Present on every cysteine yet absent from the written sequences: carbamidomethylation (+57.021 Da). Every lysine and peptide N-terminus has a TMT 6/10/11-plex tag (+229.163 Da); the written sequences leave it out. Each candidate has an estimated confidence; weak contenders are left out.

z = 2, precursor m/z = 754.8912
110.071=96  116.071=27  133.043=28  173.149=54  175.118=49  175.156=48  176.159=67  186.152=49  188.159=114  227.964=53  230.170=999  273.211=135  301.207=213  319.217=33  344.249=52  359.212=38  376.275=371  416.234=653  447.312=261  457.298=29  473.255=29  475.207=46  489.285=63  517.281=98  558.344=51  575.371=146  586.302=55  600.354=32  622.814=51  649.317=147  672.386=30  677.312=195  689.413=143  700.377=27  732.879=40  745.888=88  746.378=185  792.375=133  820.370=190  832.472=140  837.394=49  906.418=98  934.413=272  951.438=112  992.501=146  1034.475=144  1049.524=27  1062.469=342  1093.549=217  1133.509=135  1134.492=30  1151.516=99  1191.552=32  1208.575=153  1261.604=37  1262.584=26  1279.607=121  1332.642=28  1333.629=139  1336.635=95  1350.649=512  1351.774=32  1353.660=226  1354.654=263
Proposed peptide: ADTCE(+14.02)NQAK, probability 0.90
PTMs: methylation on E5; Error: -1.8 ppm; Intensity explained: 68%; Cleavages seen: 8 of 8; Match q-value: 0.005; Source protein: Tropomyosin-2 (Tm2, P09491); Location: 22-30; Organism: Drosophila melanogaster; Residues whose order the peaks leave open: none
Marked peaks: 133.043 immonium C(cam); 230.170 whole tag; 273.211 a1; 301.207 b1; 376.275 y1; 416.234 b2; 447.312 y2; 489.285 a3; 517.281 b3; 558.344 y3-17; 575.371 y3; 649.317 a4; 672.386 y4-17; 677.312 b4; 689.413 y4; 745.888 prec-18(2+); 746.378 prec-17(2+); 792.375 a5; 820.370 b5; 832.472 y5; 906.418 a6; 934.413 b6; 992.501 y6; 1034.475 a7; 1062.469 b7; 1093.549 y7; 1133.509 b8; 1191.552 y8-17; 1208.575 y8

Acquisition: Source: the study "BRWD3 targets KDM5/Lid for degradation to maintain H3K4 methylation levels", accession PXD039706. In terms of species, the sample is from Drosophila melanogaster. Sample details: material: embryos; time: 18-24 h after egg laying; extract: anti-HA immunoprecipitation; mixed conditions: BRWD3-HA IP and Oregon-R control IP, 3 replicates each. Proteins were proteolysed with trypsin. Setup: Orbitrap Fusion, HCD.